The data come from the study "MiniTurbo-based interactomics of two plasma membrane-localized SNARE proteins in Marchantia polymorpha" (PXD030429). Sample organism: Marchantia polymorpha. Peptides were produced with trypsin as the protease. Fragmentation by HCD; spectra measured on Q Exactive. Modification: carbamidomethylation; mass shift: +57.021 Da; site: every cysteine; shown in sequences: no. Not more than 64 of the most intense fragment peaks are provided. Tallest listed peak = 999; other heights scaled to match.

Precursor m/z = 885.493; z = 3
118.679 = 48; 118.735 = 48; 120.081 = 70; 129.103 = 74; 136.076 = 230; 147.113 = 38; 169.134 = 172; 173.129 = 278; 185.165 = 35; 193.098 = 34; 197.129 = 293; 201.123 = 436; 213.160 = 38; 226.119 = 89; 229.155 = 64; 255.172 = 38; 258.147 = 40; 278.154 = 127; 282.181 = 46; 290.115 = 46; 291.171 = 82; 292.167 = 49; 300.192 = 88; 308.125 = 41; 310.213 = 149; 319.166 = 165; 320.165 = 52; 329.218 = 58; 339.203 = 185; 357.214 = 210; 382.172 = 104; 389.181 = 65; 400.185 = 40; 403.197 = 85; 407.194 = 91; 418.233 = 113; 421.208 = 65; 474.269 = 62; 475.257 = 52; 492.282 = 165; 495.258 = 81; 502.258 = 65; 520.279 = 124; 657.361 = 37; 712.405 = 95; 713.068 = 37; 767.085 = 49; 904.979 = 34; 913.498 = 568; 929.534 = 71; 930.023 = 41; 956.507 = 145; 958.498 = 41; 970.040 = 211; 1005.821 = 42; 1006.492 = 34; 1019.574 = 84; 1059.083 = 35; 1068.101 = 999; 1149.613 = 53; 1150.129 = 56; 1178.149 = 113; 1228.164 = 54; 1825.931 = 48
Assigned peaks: b21^2 at 1068.101; y17^2 at 913.498; b2 at 201.123; int(PV) at 197.129; a2 at 173.129; immonium Y at 136.076; y18^2 at 970.040; b4 at 357.214; b4-18 at 339.203; int(PV-28) at 169.134; a5 at 492.282; int(PVL) at 310.213; y2 at 278.154; b5 at 520.279; y22^2 at 1178.149; y13-18^2 at 712.405; y3 at 407.194; b3 at 300.192; y19^2 at 1019.574; y1-18 at 129.103; a4 at 329.218; b3-18 at 282.181; int(LV) at 213.160; y1 at 147.113; int(LV-28) at 185.165; y17-17^2 at 904.979
Candidate: SLVGYPVLPTGENGATRVPIIIEMK
Chance of being right: 0.90
Modified residues: none
Calculated monoisotopic mass: 2653.4513 Da
Bond coverage: 11 of 24
Protein's organism: Marchantia polymorpha
Neutral mass: 2653.457 Da
Cleavage: one end was not made by the enzyme